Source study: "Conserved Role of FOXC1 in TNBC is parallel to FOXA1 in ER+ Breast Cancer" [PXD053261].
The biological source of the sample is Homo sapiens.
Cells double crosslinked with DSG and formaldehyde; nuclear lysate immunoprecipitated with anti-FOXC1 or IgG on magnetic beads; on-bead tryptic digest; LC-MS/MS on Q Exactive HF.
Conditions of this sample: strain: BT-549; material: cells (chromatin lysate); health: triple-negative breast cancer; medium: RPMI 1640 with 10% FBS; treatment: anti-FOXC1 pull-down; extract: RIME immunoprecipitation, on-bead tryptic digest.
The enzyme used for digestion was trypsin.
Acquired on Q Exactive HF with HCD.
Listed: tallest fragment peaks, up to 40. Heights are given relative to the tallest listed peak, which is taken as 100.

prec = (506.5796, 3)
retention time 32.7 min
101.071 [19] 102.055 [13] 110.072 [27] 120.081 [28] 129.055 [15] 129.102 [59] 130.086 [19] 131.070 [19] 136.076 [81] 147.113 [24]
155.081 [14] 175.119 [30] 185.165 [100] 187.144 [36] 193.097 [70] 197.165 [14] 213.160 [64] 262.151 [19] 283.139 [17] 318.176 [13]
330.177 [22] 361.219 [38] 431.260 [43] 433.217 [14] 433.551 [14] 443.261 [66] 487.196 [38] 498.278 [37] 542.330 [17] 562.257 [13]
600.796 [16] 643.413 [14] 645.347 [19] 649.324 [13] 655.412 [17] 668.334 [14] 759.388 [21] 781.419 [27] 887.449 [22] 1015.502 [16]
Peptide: GYPGQQQNFHSVR (secure)
Calculated mass: 1516.7171 Da | Intensity explained: 42% | Bond coverage: 9 of 12 | From protein: Forkhead box protein C1 (FOXC1, Q12948) | Position in protein: 496-508 | Protein's organism: Homo sapiens | Neutral mass: 1516.717 Da | Specificity: one end was not made by the enzyme | Order not shown by the fragments: G1-Y2, G4-Q5, S11-V12
Peak identities: Q immonium 101.07; H immonium 110.07; F immonium 120.08; Y immonium 136.08; y(1) 175.12; a(2) 193.10; int(PGQ) 283.14; y(3) 361.22; y(11)+++ 433.22; y(11)+++ isotope 433.55; y(4) 498.28; y(10)++ 600.80; y(5) 645.35; y(11)++ 649.32; y(6) 759.39; y(7) 887.45; y(8) 1015.50